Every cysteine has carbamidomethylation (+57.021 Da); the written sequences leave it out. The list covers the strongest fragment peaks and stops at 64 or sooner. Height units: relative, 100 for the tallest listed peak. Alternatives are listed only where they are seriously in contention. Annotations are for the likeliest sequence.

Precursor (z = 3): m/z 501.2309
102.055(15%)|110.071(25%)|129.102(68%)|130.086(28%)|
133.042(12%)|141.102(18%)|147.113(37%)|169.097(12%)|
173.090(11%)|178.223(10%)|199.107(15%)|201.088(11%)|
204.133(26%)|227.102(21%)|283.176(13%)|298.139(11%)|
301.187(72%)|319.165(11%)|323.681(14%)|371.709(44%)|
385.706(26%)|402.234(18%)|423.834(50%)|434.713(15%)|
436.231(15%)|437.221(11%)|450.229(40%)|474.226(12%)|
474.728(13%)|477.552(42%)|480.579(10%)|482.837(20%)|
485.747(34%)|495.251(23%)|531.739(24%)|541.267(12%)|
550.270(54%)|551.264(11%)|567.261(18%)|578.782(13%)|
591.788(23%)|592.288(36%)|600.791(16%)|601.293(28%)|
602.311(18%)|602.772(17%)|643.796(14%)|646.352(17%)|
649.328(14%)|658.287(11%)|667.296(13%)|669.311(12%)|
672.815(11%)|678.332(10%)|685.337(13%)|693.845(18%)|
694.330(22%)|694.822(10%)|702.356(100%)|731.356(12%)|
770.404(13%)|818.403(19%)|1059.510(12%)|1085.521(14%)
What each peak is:
147.11  y1 +K
319.17  y3 +GD
646.35  y6 +AQK
323.68  y6^2
818.40  y8 +GD
474.23  y9^2 +E
531.74  y10^2 +D
567.26  y11^2 +A
602.77  y12^2 +A
667.30  y13^2 +E
477.55  y14^3 +P
169.10  b2 +AP
298.14  b3 +E
129.10  y1-18
130.09  y1-17
658.29  y13-18^2
141.10  a2
102.06  imm E
474.73  y9^2 isotope
Top hit: APEAADEGDAQKGDK
Certainty: 99%
Theoretical neutral mass: 1500.6692 Da
Precursor mass error: +1.1 ppm
Explained intensity: 28%
Bond coverage: 10 of 14
Residues the ladder does not order: G8-D9, A10-K12, G13-D14

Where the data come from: Experimental condition: run type: standard. Fragmentation: HCD. Origin: chemical peptide synthesis.